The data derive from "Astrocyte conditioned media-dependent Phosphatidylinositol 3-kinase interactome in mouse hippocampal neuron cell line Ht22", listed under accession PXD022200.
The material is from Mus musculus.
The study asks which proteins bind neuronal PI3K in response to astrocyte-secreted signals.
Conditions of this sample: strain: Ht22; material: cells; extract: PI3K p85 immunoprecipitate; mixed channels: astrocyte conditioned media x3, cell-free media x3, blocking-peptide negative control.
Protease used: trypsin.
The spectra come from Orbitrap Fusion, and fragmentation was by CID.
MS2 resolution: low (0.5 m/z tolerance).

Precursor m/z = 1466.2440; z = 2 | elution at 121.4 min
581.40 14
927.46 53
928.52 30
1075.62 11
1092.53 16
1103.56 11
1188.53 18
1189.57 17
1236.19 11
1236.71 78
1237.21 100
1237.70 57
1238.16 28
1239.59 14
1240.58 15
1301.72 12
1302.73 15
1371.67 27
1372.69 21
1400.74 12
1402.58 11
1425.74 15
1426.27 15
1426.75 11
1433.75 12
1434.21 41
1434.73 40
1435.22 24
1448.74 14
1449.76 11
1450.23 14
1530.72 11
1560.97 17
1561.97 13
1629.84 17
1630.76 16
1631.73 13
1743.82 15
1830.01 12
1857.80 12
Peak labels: 1371.67 y14, 581.40 b2, 1560.97 b13, 1830.01 b16, 1372.69 y14 isotope, 1561.97 b13 isotope
Candidates, best first:
1) (itraq8)-YIPGAN(deam)LGTSPALPGDEAAGAADLDNR: 0.35